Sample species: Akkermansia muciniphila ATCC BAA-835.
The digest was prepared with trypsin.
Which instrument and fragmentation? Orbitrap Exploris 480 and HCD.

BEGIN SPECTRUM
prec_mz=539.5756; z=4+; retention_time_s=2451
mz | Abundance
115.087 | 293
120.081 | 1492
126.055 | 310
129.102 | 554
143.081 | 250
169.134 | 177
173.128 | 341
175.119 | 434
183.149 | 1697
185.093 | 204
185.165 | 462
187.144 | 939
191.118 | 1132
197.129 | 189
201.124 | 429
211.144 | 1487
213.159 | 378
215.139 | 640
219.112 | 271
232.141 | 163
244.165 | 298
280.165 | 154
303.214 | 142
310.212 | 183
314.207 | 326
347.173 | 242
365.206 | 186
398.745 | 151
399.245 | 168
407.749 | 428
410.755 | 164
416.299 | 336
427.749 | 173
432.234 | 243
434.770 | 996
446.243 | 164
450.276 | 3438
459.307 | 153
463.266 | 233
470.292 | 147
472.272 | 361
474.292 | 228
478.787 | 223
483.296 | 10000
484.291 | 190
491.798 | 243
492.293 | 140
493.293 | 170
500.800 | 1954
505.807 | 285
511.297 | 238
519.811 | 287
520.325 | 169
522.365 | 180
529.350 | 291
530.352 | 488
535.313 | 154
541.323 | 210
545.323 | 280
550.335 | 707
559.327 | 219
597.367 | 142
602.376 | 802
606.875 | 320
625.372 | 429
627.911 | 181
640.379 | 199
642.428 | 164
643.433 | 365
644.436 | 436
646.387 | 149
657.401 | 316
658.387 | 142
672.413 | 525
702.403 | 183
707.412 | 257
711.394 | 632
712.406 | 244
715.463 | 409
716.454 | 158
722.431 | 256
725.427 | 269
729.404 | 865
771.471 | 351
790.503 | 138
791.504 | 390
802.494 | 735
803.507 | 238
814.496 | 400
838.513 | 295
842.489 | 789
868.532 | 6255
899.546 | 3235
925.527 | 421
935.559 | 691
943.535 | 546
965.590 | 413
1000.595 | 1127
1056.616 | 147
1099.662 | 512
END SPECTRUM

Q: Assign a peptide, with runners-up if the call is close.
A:
  AFGRIPSLTLVTPSLWLKR (prob. 0.99)

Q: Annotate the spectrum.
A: F immonium 120.081, y1 175.119, a2 191.118, b2 219.112, y2 303.214, int. TLV 314.207, b7++ 365.206, y3 416.299, b4 432.234, y7++ 450.276, b9-H2O++ 463.266, b9++ 472.272, y8-H2O++ 491.798, y8++ 500.800, b10-H2O++ 519.811, parent-NH3++++ 535.313, b5 545.323, y9++ 550.335, y4 602.376, y10++ 606.875, y11++ 657.401, b7-H2O 711.394, b14-NH3++ 712.406, y5 715.463, b7 729.404, y6 802.494, a8 814.496, b8 842.489, y7 899.546, b9-H2O 925.527, b9 943.535, y8 1000.595, b10 1056.616, y9 1099.662

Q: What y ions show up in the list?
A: y1, y2, y3, y4, y5, y6, y7, y8, y9, y10 and y11.